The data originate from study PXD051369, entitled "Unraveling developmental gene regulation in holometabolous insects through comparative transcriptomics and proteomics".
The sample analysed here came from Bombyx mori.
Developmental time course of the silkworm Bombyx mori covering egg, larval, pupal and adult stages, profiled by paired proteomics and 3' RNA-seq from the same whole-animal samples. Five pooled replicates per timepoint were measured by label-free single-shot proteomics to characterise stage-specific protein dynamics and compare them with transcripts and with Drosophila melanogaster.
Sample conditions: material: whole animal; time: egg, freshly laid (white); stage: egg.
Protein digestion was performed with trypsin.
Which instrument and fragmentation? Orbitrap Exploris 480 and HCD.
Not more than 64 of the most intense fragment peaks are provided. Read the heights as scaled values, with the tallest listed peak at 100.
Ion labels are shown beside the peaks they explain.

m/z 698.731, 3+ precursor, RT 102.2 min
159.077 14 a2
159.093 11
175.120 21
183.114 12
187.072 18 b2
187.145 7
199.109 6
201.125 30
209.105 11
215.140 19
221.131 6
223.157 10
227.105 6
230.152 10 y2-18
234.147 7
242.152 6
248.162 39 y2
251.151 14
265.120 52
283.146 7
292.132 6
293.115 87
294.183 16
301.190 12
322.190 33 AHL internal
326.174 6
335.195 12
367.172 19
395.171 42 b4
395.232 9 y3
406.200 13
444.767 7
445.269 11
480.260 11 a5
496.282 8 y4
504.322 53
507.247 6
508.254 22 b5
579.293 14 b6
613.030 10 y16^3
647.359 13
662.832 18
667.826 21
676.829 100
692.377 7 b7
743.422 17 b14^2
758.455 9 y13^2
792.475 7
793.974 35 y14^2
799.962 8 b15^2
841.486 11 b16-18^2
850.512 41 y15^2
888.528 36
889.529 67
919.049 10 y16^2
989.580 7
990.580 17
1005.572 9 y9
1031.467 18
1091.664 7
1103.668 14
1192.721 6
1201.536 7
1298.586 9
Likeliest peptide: DAAHLALLQRPELGITFTK - firm
PTMs: none | Molecular formula: C95H156N26O27 | Theoretical neutral mass: 2093.1633 Da | Observed mass: 2093.171 Da | Order taken from the database: D1-A2, L8-R10, P11-G14, T18-K19